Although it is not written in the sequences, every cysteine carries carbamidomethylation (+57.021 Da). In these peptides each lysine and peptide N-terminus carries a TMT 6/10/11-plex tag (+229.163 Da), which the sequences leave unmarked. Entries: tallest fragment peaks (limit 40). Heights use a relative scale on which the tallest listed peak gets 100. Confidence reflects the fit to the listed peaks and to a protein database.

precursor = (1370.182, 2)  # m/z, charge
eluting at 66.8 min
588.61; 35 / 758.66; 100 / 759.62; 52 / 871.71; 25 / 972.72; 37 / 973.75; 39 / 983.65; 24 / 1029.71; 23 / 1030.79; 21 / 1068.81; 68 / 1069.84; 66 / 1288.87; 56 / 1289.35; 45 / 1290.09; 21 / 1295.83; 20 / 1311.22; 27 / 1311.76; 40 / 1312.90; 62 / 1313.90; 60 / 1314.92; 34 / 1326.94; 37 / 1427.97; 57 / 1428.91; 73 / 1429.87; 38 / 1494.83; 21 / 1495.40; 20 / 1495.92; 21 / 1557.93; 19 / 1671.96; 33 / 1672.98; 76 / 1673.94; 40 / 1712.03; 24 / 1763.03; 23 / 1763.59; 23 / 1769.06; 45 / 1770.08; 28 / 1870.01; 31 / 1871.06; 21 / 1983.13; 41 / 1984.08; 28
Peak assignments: 588.61: y3, 1068.81: y7, 1427.97: y10, 758.66: b5, 871.71: b6, 972.72: b7, 1029.71: b8, 1671.96: b13, 1295.83: b10-NH3 or y9-NH3, 1312.90: y9 or b10, 759.62: b5 isotope
Peptide call: IGGWN(+0.98)ITGPWDEDSFMDVLK
Certainty: moderate

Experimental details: Experimental condition: organism: Mus musculus; material: cerebral cortex; time: adult; extract: N-glycopeptides (HILIC and multi-lectin enrichment, PNGase F deglycosylated); fraction: 11. The enzyme used for digestion was trypsin. Spectra were acquired by CID fragmentation; the instrument was Orbitrap Fusion Lumos. Expect fragment mass errors of up to 0.5 m/z.